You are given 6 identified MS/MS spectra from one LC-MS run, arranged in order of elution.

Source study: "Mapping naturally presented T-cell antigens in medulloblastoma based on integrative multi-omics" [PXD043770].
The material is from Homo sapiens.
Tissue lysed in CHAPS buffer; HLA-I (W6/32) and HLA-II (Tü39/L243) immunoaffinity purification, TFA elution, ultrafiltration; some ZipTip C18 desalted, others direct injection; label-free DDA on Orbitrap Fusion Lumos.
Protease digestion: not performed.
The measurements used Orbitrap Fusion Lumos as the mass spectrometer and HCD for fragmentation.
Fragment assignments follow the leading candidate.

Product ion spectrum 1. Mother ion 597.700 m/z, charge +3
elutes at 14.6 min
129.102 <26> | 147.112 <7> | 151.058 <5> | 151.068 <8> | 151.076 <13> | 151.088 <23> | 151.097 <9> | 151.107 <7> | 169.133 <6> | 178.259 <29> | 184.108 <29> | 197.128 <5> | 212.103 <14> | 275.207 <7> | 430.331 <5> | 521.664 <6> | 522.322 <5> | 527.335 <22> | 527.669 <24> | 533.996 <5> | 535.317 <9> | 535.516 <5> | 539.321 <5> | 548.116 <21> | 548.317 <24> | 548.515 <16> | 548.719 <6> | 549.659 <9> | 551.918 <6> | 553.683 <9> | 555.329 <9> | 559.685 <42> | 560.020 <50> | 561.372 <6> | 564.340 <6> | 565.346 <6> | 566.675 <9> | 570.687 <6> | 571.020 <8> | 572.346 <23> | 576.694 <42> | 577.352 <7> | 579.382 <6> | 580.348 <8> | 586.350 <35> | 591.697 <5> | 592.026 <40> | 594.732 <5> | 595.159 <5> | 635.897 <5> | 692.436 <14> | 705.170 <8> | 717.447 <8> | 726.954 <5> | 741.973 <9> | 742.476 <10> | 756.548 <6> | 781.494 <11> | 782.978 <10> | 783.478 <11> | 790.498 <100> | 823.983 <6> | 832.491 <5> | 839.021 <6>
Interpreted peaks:
- y1, 147.112
- y2, 275.207
- y6, 756.548
- y10 2+, 635.897
- y11 2+, 692.436
- y12 2+, 741.973
- y13 2+, 790.498
- y13 3+, 527.335
- y14 2+, 839.021
- y14 3+, 559.685
- b2, 212.103
- y1-H2O, 129.102
- y13-H2O 2+, 781.494
- a2, 184.108
- p-H2O 3+, 591.697
- p-NH3 3+, 592.026
- y13 3+ isotope, 527.669
- y14 3+ isotope, 560.020
- y12 2+ isotope, 742.476
Candidates, best first:
1. NPPVIQEEKPKKKKK (confidence 99%)
Formula: C81H143N23O22
Share of listed intensity explained: 48%
Backbone bonds with an ion: 8 of 14
Precursor neutral mass: 1790.078 Da

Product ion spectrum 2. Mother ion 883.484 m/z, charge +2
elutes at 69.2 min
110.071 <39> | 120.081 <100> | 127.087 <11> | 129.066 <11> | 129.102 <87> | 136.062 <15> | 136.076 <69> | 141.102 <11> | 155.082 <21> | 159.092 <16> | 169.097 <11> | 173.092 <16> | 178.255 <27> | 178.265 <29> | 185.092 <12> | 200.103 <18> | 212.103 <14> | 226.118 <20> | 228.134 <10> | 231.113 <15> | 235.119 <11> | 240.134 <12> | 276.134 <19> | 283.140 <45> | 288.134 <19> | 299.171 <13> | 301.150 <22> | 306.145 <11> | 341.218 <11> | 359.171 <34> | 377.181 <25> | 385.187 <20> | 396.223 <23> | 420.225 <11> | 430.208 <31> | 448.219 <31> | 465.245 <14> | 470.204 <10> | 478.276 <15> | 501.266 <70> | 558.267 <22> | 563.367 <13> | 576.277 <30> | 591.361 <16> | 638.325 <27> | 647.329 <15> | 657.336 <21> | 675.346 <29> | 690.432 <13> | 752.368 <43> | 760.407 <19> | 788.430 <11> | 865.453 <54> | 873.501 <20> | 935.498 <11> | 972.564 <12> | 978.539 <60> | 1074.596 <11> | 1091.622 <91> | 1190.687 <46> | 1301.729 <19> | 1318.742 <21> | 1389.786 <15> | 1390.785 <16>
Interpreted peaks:
- y5, 501.266
- y6, 638.325
- y7, 752.368
- y8, 865.453
- y9, 978.539
- y10, 1091.622
- y11, 1190.687
- y12, 1318.742
- y13, 1389.786
- b2, 129.066
- b3, 276.134
- b4, 377.181
- b5, 448.219
- b6, 576.277
- b7, 675.346
- b8, 788.430
- y10-NH3, 1074.596
- y12-NH3, 1301.729
- b4-H2O, 359.171
- b5-H2O, 430.208
- b6-H2O, 558.267
- b7-H2O, 657.336
- a5, 420.225
- int(PG-CO), 127.087
- int(PG), 155.082
- int(TA), 173.092
- int(AQ), 200.103
- int(QV), 228.134
- int(HP), 235.119
- int(PGQ), 283.140
- int(GFT-H2O), 288.134
- int(AQV), 299.171
- int(TAQ), 301.150
- int(GFT), 306.145
- int(QVI), 341.218
- int(PGQI), 396.223
- int(ILNH), 478.276
- Imm-H, 110.071
- Imm-F, 120.081
- y13 isotope, 1390.785
Candidates, best first:
1. AGFTAQVIILNHPGQIS (confidence 99%)
Formula: C80H128N22O23
Share of listed intensity explained: 69%
Backbone bonds with an ion: 11 of 16
Precursor neutral mass: 1764.953 Da

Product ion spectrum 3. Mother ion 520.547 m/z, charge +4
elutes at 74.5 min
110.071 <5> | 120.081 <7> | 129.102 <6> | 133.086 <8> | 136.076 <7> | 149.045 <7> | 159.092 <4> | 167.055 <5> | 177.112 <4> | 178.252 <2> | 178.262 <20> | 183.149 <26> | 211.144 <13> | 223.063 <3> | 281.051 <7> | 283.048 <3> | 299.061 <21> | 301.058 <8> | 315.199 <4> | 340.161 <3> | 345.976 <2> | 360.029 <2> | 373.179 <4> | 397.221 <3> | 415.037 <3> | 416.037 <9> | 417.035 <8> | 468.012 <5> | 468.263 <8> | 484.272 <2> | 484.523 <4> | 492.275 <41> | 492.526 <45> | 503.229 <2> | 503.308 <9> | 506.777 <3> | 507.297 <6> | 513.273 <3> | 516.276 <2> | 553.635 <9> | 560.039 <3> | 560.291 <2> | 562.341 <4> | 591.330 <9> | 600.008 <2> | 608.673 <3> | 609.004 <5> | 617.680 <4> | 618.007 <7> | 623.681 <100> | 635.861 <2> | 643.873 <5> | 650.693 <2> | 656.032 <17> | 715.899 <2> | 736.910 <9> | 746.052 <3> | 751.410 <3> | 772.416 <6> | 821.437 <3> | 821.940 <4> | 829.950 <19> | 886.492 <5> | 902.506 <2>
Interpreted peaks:
- y9 2+, 562.341
- y10 2+, 643.873
- y11 2+, 736.910
- y12 2+, 829.950
- y12 3+, 553.635
- y13 2+, 886.492
- y13 3+, 591.330
- y14 3+, 623.681
- y14 4+, 468.012
- y15 3+, 656.032
- y15 4+, 492.275
- b2, 211.144
- y6-NH3 2+, 397.221
- y12-NH3 2+, 821.437
- a2, 183.149
- Imm-Y, 136.076
- Imm-W, 159.092
- y14 4+ isotope, 468.263
- y15 4+ isotope, 492.526
- y12-NH3 2+ isotope, 821.940
Candidates, best first:
1. LPPLWWYIVTRPRERP (confidence 90%)
Formula: C101H151N27O21
Share of listed intensity explained: 60%
Backbone bonds with an ion: 7 of 15
Precursor neutral mass: 2078.159 Da

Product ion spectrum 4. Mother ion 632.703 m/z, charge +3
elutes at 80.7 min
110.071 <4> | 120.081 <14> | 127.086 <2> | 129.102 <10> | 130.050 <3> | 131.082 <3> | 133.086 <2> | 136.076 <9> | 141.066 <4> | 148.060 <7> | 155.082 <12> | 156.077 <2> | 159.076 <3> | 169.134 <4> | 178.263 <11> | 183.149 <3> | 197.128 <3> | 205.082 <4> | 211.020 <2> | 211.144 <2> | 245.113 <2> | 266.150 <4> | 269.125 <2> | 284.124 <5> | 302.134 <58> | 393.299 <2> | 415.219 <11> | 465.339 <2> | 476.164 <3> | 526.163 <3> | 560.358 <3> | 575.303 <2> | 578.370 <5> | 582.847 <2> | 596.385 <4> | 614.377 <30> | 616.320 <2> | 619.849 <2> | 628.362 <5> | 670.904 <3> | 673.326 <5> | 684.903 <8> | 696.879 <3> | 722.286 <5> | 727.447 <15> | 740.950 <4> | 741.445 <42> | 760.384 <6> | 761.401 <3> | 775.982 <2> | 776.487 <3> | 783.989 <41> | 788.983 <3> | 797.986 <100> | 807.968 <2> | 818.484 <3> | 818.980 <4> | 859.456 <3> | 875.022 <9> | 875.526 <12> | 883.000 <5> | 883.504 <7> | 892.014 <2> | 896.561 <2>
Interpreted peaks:
- y1, 148.060
- y2, 205.082
- y3, 302.134
- y4, 415.219
- y8, 896.561
- y16 2+, 892.014
- b11 2+, 628.362
- b12 2+, 684.903
- b13 2+, 741.445
- b14 2+, 797.986
- b16 2+, 875.022
- y1-H2O, 130.050
- y3-H2O, 284.124
- y16-H2O 2+, 883.000
- b2-H2O, 197.128
- b11-NH3 2+, 619.849
- b14-H2O 2+, 788.983
- int(PG-CO), 127.086
- int(PG), 155.082
- int(LP-CO), 183.149
- int(LP), 211.144
- b16 2+ isotope, 875.526
- y16-H2O 2+ isotope, 883.504
Candidates, best first:
1. ITSREIQTAVRLLLPGE (confidence 99%)
Formula: C83H146N24O26
Share of listed intensity explained: 56%
Backbone bonds with an ion: 8 of 16
Precursor neutral mass: 1895.087 Da

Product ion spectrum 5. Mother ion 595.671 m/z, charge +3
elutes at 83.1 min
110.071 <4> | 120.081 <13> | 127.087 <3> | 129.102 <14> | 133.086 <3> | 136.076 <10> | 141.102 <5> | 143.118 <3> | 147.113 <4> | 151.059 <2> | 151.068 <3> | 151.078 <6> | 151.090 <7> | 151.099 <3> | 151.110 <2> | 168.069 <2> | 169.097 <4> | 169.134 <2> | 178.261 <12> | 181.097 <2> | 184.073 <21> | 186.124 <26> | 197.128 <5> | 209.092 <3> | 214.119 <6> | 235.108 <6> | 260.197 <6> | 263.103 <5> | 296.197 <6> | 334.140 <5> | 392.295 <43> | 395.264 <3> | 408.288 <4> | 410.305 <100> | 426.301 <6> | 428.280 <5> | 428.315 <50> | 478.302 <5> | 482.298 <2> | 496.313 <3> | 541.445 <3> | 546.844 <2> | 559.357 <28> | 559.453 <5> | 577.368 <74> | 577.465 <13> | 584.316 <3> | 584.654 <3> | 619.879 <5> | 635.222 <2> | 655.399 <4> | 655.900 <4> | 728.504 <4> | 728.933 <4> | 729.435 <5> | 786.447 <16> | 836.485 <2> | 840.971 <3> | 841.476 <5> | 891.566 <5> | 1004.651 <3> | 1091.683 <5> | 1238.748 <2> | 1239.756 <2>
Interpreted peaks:
- y1, 147.113
- y2, 260.197
- y6, 728.504
- y7, 891.566
- y8, 1004.651
- y9, 1091.683
- y10, 1238.748
- y10 2+, 619.879
- y11 2+, 655.399
- y12 2+, 728.933
- y13 2+, 786.447
- b2, 214.119
- y1-H2O, 129.102
- a2, 186.124
- Imm-F, 120.081
- Imm-Y, 136.076
- y11 2+ isotope, 655.900
- y12 2+ isotope, 729.435
- y10 isotope, 1239.756
Candidates, best first:
1. NVDFAFSLYKQLVLK (confidence 99%)
Formula: C86H133N19O22
Share of listed intensity explained: 22%
Backbone bonds with an ion: 10 of 14
Precursor neutral mass: 1783.991 Da

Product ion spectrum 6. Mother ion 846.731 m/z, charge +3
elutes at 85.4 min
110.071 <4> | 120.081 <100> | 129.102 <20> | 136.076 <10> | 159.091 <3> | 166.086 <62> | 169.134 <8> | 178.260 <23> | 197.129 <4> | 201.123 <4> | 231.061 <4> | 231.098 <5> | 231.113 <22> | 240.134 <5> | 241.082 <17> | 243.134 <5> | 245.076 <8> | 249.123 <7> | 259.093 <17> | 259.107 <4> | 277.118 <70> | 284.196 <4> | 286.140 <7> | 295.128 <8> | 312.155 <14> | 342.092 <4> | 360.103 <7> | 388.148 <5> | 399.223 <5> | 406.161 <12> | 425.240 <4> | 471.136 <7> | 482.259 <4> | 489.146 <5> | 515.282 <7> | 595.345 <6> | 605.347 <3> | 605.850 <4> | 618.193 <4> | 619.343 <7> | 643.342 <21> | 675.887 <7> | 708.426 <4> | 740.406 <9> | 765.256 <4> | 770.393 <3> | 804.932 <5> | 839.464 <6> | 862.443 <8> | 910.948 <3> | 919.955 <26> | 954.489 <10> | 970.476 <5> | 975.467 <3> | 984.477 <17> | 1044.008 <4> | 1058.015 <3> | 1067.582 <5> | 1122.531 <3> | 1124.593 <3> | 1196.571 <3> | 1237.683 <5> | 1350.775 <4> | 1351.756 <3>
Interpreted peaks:
- y1, 166.086
- y2, 295.128
- b2, 259.093
- b4, 515.282
- b5, 643.342
- b7, 839.464
- b8, 954.489
- b9, 1067.582
- b10, 1124.593
- b11, 1237.683
- b11 2+, 619.343
- b12, 1350.775
- b12 2+, 675.887
- b14 2+, 804.932
- b15 2+, 862.443
- b16 2+, 919.955
- b17 2+, 984.477
- b18 2+, 1058.015
- b19 2+, 1122.531
- y2-H2O, 277.118
- y3-H2O, 406.161
- b2-H2O, 241.082
- b16-H2O 2+, 910.948
- b17-H2O 2+, 975.467
- a2, 231.098
- int(PV-CO), 169.134
- int(PV), 197.129
- int(DD), 231.061
- int(LE), 243.134
- int(ED), 245.076
- int(LGL), 284.196
- int(DLG), 286.140
- int(PVD), 312.155
- int(EDD-H2O), 342.092
- int(EDD), 360.103
- int(DLGL), 399.223
- int(PVDL), 425.240
- int(PVDLG), 482.259
- int(EEDD), 489.146
- int(PVDLGL), 595.345
- Imm-F, 120.081
Candidates, best first:
1. [Acetyl]-SEKKQPVDLGLLEEDDEFEEF (confidence 99%)
Formula: C112H168N24O43
Share of listed intensity explained: 77%
Backbone bonds with an ion: 16 of 20
Precursor neutral mass: 2537.171 Da